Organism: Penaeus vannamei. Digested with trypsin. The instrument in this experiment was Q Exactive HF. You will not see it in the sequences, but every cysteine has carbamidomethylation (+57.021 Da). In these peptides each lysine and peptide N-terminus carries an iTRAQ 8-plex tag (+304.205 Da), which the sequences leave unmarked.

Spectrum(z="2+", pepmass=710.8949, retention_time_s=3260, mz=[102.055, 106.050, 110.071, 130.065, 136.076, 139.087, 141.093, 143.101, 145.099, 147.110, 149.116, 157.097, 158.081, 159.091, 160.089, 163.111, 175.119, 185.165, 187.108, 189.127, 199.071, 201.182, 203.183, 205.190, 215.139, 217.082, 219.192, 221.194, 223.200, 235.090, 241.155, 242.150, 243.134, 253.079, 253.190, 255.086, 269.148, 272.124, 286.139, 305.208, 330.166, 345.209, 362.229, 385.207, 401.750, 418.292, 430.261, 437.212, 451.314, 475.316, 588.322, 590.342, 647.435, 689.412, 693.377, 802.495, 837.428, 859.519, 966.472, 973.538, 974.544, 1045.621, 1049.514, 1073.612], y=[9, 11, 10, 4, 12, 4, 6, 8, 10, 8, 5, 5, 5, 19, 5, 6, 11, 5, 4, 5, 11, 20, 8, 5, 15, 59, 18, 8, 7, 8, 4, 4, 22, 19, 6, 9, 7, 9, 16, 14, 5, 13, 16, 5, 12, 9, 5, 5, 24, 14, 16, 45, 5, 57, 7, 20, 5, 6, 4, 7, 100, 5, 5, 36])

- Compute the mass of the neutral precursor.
  Computed: 1419.775 Da. Method: (m/z − 1.00728) × 2.

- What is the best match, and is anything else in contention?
  * GIDVLGDVIES (confident, 99%)

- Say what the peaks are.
  imm. E = 102.055, y1 = 106.050, internal IE-CO = 215.139, y2-H2O = 217.082, y2 = 235.090, internal IE = 243.134, internal GDV = 272.124, internal LGD = 286.139, y3-H2O = 330.166, b1 = 362.229, internal DVLG = 385.207, b2 = 475.316, b3 = 590.342, b4 = 689.412, b5 = 802.495, b6 = 859.519, b7 = 974.544, a8 = 1045.621, b8 = 1073.612